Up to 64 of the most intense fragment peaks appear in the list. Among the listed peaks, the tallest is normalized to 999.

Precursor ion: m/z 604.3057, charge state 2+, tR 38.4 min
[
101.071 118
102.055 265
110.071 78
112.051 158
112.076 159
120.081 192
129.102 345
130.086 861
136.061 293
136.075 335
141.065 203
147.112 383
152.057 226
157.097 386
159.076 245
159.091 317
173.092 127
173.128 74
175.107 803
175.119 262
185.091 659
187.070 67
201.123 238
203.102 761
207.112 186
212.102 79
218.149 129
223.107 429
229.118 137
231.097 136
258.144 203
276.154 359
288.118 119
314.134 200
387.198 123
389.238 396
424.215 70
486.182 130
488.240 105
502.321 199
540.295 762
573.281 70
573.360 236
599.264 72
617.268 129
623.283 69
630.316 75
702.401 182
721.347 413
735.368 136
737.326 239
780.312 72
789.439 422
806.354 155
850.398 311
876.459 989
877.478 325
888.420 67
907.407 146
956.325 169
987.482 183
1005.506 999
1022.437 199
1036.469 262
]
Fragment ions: y1 +K = 147.112; y2 +E = 276.154; y3 +I = 389.238; y4 +L = 502.321; y5 +A = 573.360; y6 +E = 702.401; y7 +S = 789.439; y8 +S = 876.459; y9 +E = 1005.506; b2 +TT = 203.102; y1-H2O = 129.102; y1-NH3 = 130.086; y2-H2O = 258.144; b2-H2O = 185.091; b3-H2O = 314.134; a2 = 175.107; internal-TE = 231.097; internal-SEA = 288.118; imm(E) = 102.055
Possible sequences: {"TTESSEALIEK": "very high"}
Mods: none | Molecular formula: C50H86N12O22 | Calculated monoisotopic mass: 1206.5980 Da | Backbone bonds with an ion: 9 of 10 | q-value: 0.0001 | Protein match: Outer membrane protein TolC (tolC, Q9K2Y1) | Organism: Vibrio cholerae | Precursor neutral mass: 1206.597 Da

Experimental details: Source organism: Vibrio cholerae O1 biovar El Tor str. N16961. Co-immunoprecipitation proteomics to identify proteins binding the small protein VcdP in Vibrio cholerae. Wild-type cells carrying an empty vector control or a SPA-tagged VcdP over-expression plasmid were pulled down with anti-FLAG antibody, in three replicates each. Sample conditions: material: cell lysate immunoprecipitate; genotype: wild type with empty vector control; treatment: anti-FLAG pull-down; medium: LB; time: mid-log phase. Enzyme used for proteolysis: trypsin. The peptide ions were fragmented by HCD; the mass spectrometer was Q Exactive Plus.